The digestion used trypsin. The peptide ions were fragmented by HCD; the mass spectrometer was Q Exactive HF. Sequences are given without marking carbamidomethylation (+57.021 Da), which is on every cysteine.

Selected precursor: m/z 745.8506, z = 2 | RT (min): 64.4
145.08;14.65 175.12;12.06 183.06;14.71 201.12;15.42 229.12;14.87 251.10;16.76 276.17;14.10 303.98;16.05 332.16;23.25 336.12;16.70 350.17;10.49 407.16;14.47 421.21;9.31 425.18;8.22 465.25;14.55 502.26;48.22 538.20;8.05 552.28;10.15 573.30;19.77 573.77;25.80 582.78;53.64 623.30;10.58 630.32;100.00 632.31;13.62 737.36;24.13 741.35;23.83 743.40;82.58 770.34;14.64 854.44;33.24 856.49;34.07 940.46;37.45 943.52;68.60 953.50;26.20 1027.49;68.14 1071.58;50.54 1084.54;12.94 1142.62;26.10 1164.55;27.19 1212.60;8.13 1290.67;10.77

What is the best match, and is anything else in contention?
DYGAMVISYGSTAR
Estimated probability: 99%

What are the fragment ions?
[(175.12, "y(1) +R"), (741.35, "y(7)"), (854.44, "y(8) +I"), (953.50, "y(9) +V"), (1084.54, "y(10) +M"), (1212.60, "y(12) +GA"), (336.12, "b(3) +DYG"), (407.16, "b(4) +A"), (538.20, "b(5) +M"), (251.10, "a(2)")]

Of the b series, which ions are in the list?
b3, b4 and b5.

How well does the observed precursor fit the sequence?
-0.3 ppm, based on a calculated m/z of 745.8508.

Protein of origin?
L-threonine ammonia-lyase (LOC100331665, A0AC58H3C9), residues 374 to 387.

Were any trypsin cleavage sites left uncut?
It has none.